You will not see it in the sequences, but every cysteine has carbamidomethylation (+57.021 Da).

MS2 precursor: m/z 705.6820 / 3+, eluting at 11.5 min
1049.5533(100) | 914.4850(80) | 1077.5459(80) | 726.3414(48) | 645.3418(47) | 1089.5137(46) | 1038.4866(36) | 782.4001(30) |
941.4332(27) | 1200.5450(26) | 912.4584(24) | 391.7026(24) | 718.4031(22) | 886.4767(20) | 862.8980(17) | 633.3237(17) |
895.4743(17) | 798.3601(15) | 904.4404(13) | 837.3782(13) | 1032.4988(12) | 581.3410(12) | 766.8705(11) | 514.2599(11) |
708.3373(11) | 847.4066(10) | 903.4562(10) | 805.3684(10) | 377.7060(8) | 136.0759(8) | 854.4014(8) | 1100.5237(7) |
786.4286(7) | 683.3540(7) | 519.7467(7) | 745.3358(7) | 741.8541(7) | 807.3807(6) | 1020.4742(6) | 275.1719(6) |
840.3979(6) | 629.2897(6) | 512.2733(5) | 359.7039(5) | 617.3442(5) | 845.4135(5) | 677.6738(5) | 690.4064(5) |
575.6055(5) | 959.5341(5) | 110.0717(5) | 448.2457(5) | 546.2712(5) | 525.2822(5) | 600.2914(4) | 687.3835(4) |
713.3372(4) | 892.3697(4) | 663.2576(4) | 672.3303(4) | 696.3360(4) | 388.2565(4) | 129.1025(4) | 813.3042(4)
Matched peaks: y4 at 514.2599, y5 at 629.2897, y6 at 726.3414, y7 at 854.4014, y8 at 941.4332, y9 at 1038.4866, y9²⁺ at 519.7467, y17²⁺ at 912.4584, b7 at 786.4286, b9 at 914.4850, b10 at 1077.5459, y1-H2O at 129.1025, y6-H2O at 708.3373, y7-NH3 at 837.3782, y9-H2O at 1020.4742, y17-H2O²⁺ at 903.4562, a10 at 1049.5533, imm. H at 110.0717, imm. Y at 136.0759
Best hit: YQGIRPAAGYPSQPDHTEK
Assignment confidence: near certain
Modifications: none; Chemical formula: C93H139N27O30; Calculated mass: 2114.0181 Da; Precursor mass error: +2.9 ppm; Protein match: Methionine synthase (PPAR00522_LOCUS3576, A0A7S0UST1); Location: 585-603; Measured neutral mass: 2114.024 Da

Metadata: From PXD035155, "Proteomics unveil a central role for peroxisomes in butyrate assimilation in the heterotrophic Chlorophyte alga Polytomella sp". Organism of origin: Polytomella sp. SAG 198.80. Conditions of this sample: strain: SAG 198.80; material: cells; medium: HAP medium with acetate (1 gC/L); time: exponential growth phase. For digestion, trypsin was used. Tandem mass spectra were obtained on Q Exactive HF.